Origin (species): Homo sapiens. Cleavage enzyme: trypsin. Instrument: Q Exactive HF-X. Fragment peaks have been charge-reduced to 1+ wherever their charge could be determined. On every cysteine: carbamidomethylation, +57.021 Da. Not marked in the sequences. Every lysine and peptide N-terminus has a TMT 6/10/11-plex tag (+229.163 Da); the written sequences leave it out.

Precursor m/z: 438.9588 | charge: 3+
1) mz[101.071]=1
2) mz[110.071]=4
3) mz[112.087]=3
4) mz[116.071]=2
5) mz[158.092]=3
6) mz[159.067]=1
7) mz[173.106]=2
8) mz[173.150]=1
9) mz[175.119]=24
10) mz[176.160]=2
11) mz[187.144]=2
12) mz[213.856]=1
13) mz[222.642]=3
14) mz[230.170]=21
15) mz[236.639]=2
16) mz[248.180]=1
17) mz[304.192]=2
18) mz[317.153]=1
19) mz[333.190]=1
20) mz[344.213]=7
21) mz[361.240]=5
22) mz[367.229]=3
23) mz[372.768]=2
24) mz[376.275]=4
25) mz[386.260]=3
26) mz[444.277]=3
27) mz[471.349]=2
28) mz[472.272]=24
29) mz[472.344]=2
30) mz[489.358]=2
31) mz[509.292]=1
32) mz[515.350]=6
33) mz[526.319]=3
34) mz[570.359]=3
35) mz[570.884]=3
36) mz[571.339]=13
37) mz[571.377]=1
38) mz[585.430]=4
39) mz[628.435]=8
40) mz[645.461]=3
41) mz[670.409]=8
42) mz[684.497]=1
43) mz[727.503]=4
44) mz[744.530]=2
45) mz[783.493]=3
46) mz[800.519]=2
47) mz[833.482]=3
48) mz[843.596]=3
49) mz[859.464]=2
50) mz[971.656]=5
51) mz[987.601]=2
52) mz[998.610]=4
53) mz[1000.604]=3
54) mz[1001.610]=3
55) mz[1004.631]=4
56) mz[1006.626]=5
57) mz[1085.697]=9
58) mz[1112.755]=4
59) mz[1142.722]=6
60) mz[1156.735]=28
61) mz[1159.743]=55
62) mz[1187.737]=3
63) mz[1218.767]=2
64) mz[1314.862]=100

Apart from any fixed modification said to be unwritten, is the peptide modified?
No.

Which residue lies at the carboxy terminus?
That is arginine (R).

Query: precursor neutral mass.
Applying (m/z − 1.00728) × 3 yields 1313.855 Da.

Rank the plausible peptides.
{"NQVVLKR": "almost certain"}

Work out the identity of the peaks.
101.07 Imm-Q, 112.09 Imm-R-NH3, 158.09 y1-NH3, 175.12 y1, 230.17 cleaved tag, 344.21 b1, 372.77 y4++, 444.28 a2, 472.27 b2, 515.35 y2-NH3, 570.88 b6++, 571.34 b3, 628.44 y3-NH3, 645.46 y3, 670.41 b4, 727.50 y4-NH3, 744.53 y4, 783.49 b5, 843.60 y5, 971.66 y6, 1314.86 p

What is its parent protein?
Large ribosomal subunit protein eL18 (RPL18, Q07020), residues 44 to 50.

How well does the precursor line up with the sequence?
-0.2 ppm, based on a calculated m/z of 438.9589.